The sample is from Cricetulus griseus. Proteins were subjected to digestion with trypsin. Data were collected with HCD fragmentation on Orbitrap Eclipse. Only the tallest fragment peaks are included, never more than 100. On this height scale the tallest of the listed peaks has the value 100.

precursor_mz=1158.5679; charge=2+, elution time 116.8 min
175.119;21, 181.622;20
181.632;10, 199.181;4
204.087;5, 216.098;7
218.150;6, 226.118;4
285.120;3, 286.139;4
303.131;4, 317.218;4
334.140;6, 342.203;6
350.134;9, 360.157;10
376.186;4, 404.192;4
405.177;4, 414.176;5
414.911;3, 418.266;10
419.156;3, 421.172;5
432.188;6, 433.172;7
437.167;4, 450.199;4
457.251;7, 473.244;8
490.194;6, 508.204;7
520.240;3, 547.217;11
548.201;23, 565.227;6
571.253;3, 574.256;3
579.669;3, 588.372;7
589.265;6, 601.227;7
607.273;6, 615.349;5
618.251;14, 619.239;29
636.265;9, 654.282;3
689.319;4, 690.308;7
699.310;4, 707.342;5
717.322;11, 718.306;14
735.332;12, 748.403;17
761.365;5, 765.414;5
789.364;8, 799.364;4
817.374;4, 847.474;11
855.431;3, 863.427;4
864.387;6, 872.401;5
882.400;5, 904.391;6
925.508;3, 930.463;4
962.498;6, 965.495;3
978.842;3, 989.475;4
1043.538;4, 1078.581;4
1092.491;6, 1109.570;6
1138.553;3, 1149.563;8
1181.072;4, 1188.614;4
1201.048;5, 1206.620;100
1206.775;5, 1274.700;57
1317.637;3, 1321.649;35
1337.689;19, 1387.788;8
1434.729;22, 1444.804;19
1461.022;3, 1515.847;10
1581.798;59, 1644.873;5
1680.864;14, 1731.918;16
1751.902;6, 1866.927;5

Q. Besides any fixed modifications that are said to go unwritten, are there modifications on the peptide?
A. Yes (carbamidomethylation on C15).

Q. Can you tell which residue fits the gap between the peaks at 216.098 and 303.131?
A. The gap is 87.033, which matches serine (S), residue mass 87.032.

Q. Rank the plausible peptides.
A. QSSFDAVFLDPFDVC[Carbamidomethyl]GLTVAK
Estimated confidence: very strong, 99%

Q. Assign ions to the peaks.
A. {"216.098": "b2", "218.150": "y2", "285.120": "b3-H2O", "286.139": "internal-DAV", "303.131": "b3", "317.218": "y3", "334.140": "internal-FDA", "350.134": "internal-SFD", "360.157": "internal-DPF", "376.186": "internal-FLD", "418.266": "y4", "421.172": "internal-SFDA", "432.188": "b4-H2O", "433.172": "b4-NH3", "437.167": "internal-SSFD", "450.199": "b4", "547.217": "b5-H2O", "548.201": "b5-NH3", "565.227": "b5", "588.372": "y6", "618.251": "b6-H2O", "619.239": "b6-NH3", "636.265": "b6", "707.342": "a7", "717.322": "b7-H2O", "718.306": "b7-NH3", "735.332": "b7", "748.403": "y7", "847.474": "y8", "864.387": "b8-H2O", "882.400": "b8", "962.498": "y9", "1092.491": "b10-H2O", "1109.570": "y10", "1149.563": "parent-H2O^2+", "1188.614": "y11-H2O", "1206.620": "y11", "1321.649": "y12", "1434.729": "y13", "1581.798": "y14", "1680.864": "y15", "1751.902": "y16", "1866.927": "y17"}
Apparently also in the isolation window: LIDMLSEAGLPVIEATSFVSPK (2+), giving b3 342.203, b4 473.244, y7 765.414, b9 930.463, y9 965.495, b10 1043.538, y10 1078.581, y12 1274.700, y13 1387.788, y14 1444.804, y15 1515.847, y17 1731.918